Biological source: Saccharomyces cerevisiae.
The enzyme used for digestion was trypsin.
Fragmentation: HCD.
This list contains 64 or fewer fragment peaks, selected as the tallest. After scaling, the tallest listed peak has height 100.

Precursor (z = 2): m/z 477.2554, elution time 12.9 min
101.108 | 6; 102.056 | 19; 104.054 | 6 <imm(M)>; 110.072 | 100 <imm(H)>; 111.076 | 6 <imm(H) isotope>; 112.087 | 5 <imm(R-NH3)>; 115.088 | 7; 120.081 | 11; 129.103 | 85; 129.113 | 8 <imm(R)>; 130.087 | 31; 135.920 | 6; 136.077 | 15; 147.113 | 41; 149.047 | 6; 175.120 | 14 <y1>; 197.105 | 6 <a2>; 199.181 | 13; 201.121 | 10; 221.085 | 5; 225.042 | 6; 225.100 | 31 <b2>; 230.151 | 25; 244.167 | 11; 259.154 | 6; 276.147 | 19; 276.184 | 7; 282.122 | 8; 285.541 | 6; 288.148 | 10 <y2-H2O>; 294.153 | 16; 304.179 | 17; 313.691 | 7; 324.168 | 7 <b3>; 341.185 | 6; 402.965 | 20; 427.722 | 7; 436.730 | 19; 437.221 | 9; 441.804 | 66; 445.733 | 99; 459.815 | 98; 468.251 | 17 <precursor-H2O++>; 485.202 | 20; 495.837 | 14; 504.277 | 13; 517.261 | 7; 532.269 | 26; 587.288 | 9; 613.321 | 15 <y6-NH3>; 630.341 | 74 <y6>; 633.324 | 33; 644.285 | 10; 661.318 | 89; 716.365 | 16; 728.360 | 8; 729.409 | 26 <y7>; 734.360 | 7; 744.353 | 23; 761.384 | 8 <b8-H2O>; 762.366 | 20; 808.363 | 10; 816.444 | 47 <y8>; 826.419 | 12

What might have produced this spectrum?
HSVPLGGMR - 0.95